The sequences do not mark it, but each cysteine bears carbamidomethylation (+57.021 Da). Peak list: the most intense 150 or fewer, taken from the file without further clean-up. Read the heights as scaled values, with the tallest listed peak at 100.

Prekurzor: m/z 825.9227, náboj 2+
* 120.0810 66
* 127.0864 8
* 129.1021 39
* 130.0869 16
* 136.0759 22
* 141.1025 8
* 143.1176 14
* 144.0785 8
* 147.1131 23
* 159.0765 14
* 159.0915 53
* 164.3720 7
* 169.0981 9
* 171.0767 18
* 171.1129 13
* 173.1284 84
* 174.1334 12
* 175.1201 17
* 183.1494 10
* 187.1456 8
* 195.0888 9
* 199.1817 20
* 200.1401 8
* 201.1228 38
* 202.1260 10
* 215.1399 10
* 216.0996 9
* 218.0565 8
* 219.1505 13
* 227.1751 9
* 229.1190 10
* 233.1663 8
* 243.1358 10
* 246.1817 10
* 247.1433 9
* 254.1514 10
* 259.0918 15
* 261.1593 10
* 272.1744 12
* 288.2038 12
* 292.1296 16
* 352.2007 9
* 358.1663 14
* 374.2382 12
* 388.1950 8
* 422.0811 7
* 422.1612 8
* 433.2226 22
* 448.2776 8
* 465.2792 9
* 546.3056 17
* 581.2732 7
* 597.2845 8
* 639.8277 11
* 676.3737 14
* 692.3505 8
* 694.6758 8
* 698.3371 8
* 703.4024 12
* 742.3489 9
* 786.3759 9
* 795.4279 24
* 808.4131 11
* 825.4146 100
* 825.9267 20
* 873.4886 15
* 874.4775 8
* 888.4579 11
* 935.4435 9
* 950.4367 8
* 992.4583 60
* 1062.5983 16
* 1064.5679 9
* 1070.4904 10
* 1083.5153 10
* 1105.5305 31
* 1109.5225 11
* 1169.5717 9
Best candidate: FVWLIGDQEDTTVK
Match confidence: 99%
Chemical formula: C76H115N17O24; Theoretical neutral mass: 1649.8301 Da; Mass error: +0.5 ppm; Intensity explained: 32%; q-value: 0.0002; Protein match: Deoxyribonuclease gamma (DNASE1L3, Q13609); Position in protein: 213-226; Species: Homo sapiens; Residues whose order the peaks leave open: F1-V2, D7-Q8, E9-D10
Identified fragments:
120.08 → immonium F
992.46 → y9
159.09 → immonium W
129.10 → y1-H2O
1105.53 → y10
147.11 → y1
433.22 → b3
825.93 → prec++
546.31 → b4
130.09 → y1-NH3
219.15 → a2
246.18 → y2
935.44 → y8
247.14 → b2
692.35 → y6
448.28 → y4

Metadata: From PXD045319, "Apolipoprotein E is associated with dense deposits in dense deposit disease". This one is from Homo sapiens. Sample conditions: material: laser-microdissected glomeruli (FFPE kidney biopsy). Peptides were produced with trypsin as the protease.